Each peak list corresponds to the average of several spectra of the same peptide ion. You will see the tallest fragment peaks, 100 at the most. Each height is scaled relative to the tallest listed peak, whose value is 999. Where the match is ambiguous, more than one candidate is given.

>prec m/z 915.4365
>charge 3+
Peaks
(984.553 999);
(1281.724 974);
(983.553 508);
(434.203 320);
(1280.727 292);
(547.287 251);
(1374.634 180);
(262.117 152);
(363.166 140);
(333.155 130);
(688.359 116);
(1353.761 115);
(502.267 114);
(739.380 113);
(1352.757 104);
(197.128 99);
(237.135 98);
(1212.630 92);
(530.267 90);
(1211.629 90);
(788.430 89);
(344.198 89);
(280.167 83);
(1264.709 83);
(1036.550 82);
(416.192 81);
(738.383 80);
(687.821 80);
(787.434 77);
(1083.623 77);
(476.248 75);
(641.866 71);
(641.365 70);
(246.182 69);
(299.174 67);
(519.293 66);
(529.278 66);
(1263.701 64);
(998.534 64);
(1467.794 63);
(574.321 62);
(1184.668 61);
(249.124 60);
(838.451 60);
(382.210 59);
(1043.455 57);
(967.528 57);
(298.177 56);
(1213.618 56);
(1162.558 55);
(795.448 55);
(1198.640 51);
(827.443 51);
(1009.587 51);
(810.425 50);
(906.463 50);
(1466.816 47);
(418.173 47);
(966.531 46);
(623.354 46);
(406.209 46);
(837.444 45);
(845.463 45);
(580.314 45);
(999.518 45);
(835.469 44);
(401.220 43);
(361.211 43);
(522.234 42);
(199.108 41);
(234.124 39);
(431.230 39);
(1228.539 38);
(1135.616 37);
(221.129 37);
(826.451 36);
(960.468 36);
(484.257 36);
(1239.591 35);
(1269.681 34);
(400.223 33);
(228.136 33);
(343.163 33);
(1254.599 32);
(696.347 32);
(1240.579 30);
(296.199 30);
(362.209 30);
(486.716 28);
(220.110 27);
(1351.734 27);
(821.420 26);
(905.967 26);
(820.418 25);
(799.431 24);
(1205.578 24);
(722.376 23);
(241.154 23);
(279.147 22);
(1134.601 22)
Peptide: VHTEYNNNALTLPDYFTGRFEDK (fairly confident)
Modified residues: none
Elemental formula: C123H178N32O40
Explained intensity: 8%
Cleavages seen: 7 of 22
Taxon: Escherichia coli
Stretches of unproven order: V1-H2, T3-E4, Y5-N8, L10-L12, P13-D14, F16-K23
Fragment annotation: 999.518: y8; 1162.558: y9 +Y; 1374.634: y11 +PD; 687.821: y11++; 1254.599: y21++; 237.135: b2 +VH; 234.124: b4++ +TE; 486.716: b8++; 1043.455: b9 +A; 522.234: b9++; 1239.591: b11-H2O; 1240.579: b11-NH3

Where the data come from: The analysed material came from Escherichia coli. The technique used to fragment the peptides was HCD.